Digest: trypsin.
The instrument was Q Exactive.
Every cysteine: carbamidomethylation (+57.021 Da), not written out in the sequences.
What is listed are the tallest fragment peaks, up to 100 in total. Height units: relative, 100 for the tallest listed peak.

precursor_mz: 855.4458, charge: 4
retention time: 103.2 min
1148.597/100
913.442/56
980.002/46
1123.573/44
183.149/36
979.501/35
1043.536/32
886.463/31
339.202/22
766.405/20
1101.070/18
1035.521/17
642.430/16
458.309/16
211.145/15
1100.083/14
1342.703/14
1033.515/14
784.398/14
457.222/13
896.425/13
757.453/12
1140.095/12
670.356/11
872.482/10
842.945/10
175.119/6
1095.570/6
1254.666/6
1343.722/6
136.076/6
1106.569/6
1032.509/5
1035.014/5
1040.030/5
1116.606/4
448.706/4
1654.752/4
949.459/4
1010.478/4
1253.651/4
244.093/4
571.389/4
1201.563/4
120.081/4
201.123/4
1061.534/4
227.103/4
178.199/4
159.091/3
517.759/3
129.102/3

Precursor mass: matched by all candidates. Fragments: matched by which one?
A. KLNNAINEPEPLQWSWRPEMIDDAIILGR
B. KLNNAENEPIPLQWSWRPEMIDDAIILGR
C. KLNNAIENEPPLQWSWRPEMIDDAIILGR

B.

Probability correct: 99%
Annotated peaks:
  1148.597 y19++
  913.442 b8
  980.002 y16++ isotope
  1123.573 b10
  183.149 internal-PI-CO
  979.501 y16++
  1043.536 y17++
  886.463 y15++
  339.202 b3-NH3
  642.430 y6
  458.309 y4
  211.145 internal-PI
  1100.083 y18++
  1342.703 y12
  784.398 b7
  457.222 b8++
  896.425 b8-NH3
  757.453 y7
  1140.095 y19-NH3++
  670.356 b6
  872.482 y8
  842.945 y14++
  175.119 y1
  1035.014 y17-NH3++
  1116.606 y10
  448.706 b8-NH3++
  1010.478 b9
  1253.651 y21++
  244.093 internal-EN
  571.389 y5
  227.103 internal-EP
  159.091 imm W